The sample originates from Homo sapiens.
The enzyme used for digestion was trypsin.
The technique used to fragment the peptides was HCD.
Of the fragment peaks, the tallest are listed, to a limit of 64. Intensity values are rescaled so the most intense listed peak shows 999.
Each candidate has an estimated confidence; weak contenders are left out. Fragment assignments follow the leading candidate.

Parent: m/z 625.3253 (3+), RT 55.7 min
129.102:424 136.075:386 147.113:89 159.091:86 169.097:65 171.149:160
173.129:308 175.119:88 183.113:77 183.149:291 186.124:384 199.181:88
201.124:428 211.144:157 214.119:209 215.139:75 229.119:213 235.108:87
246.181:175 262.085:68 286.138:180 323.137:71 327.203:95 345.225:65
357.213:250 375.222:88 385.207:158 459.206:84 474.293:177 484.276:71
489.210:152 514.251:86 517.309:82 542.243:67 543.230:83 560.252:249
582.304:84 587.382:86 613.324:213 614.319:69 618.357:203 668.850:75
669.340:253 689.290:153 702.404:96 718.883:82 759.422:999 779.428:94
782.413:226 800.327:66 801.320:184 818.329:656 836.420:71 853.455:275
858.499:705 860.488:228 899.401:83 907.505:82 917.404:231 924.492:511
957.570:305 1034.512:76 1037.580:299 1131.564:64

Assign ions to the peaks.
147.113 y1, 246.181 y2, 375.222 y3, 474.293 y4, 587.382 y5, 702.404 y6, 759.422 y7, 858.499 y8, 957.570 y9, 262.085 b2, 489.210 b4, 560.252 b5, 689.290 b6, 818.329 b7, 917.404 b8, 129.102 y1-18, 357.213 y3-18, 542.243 b5-18, 543.230 b5-17, 800.327 b7-18, 801.320 b7-17, 899.401 b8-18, 173.129 internal-SI-28, 183.113 internal-SI-18, 201.124 internal-SI, 229.119 internal-EV, 286.138 internal-GDL, 385.207 internal-VGDL

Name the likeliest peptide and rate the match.
(carb)-MSINAEEVVVGDLVEVK, probability 99%